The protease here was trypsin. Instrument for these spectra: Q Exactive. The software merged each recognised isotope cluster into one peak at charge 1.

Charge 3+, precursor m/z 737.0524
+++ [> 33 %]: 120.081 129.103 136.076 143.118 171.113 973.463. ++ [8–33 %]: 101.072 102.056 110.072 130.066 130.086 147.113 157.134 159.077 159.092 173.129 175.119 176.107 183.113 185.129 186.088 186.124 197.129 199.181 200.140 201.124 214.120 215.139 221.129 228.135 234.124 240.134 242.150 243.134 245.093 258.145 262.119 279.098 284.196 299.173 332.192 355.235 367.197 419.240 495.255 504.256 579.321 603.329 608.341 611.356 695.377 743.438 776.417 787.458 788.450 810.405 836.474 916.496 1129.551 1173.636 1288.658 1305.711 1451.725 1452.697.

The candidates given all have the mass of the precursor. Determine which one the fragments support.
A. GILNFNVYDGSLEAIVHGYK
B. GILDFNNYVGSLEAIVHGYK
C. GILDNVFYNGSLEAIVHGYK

Result: A, GILNFNVYDGSLEAIVHGYK. How many b and y ions does each candidate match? 11 for A, 9 for B and 9 for C.

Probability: 0.90
Fragment ions: [(102.056, "Imm-E"), (110.072, "Imm-H"), (120.081, "Imm-F"), (129.103, "y1-H2O"), (130.086, "y1-NH3"), (136.076, "Imm-Y"), (143.118, "a2"), (147.113, "y1"), (157.134, "internal AI-CO"), (171.113, "b2"), (173.129, "internal SL-CO"), (183.113, "internal SL-H2O"), (185.129, "internal AI"), (186.124, "internal NV-CO"), (200.140, "internal LN-CO"), (201.124, "internal SL"), (214.120, "internal NV"), (215.139, "internal LE-CO"), (228.135, "internal LN"), (234.124, "internal NF-CO"), (240.134, "internal GSL-H2O"), (243.134, "internal LE"), (258.145, "internal GSL"), (262.119, "internal NF"), (279.098, "internal YD"), (284.196, "b3"), (367.197, "y3"), (504.256, "y4"), (603.329, "y5"), (787.458, "y7"), (916.496, "y8"), (1173.636, "y11"), (1288.658, "y12"), (1451.725, "y13")]